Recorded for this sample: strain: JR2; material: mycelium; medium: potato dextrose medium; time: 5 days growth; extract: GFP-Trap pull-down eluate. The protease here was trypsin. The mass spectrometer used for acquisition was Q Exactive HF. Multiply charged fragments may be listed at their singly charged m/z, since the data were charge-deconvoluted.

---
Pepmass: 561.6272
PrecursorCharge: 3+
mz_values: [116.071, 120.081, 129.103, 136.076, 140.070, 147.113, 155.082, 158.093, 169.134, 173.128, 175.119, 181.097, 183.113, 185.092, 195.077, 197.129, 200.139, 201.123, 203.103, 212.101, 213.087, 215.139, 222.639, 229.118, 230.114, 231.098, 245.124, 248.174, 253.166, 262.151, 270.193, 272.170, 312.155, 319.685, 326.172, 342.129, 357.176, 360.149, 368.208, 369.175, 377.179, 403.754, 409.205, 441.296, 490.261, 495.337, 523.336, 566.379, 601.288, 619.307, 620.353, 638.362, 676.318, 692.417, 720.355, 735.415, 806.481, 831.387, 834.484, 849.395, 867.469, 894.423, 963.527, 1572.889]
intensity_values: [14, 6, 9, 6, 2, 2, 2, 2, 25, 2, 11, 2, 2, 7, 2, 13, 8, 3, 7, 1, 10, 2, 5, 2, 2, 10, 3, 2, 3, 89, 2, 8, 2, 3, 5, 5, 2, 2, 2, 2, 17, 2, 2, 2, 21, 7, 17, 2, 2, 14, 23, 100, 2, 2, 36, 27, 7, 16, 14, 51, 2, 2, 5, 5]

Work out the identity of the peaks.
175.12 is y1, 262.15 is y2, 377.18 is y3, 490.26 is y4, 619.31 is y5, 720.36 is y6, 849.40 is y7, 270.19 is b2, 523.34 is b5, 638.36 is b6, 319.69 is b6^2+, 735.42 is b7, 368.21 is b7^2+, 834.48 is b8, 963.53 is b9, 158.09 is y1-NH3, 245.12 is y2-NH3, 360.15 is y3-NH3, 831.39 is y7-H2O, 253.17 is b2-NH3, 620.35 is b6-H2O, 495.34 is a5, 155.08 is GP internal, 169.13 is PV-CO internal, 185.09 is DP-CO internal, 197.13 is PV internal, 201.12 is VE-CO internal, 203.10 is ET-CO internal, 213.09 is DP internal, 229.12 is VE internal, 231.10 is ET internal, 312.16 is PVD internal, 326.17 is PVE internal, 369.18 is GPVD internal, 409.21 is PVDP internal

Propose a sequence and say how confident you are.
LRGPVDPVETEIDSR 99%

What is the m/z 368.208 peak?
Ion b7^2+ is the peak at m/z 368.208: the first 7 residues (LRGPVDP), charge 2+.